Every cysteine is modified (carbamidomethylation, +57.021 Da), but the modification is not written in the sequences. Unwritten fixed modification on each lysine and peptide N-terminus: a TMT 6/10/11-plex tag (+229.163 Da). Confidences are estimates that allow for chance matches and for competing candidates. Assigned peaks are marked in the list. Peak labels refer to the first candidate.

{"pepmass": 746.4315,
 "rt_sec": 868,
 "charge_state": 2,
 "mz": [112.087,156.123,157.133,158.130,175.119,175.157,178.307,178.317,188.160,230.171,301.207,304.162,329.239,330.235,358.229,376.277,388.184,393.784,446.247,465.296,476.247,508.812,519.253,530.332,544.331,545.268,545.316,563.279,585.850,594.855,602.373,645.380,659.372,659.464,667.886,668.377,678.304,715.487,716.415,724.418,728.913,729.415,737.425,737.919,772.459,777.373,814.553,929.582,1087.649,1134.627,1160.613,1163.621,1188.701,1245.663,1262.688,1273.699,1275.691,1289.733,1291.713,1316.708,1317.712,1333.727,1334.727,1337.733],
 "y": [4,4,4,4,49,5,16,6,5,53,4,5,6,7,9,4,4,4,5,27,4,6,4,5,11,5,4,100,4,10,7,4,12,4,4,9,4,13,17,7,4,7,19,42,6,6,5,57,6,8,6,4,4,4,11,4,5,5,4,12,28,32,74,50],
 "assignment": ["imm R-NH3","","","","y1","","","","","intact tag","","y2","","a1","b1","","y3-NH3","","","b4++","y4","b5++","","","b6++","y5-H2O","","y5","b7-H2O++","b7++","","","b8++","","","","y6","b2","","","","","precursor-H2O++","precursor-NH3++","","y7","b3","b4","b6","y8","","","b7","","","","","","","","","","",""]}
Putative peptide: QKVDSATER (99%)
Modifications: only the fixed ones
Molecular formula: C57[13C]8H112N16[15N]2O21
Monoisotopic mass: 1490.8459 Da
Explained intensity: 55%
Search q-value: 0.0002

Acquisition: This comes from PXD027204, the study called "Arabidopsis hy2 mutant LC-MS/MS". Biological source: Arabidopsis thaliana. The digestion used trypsin. Instrument: Orbitrap Fusion Lumos (fragmentation by HCD).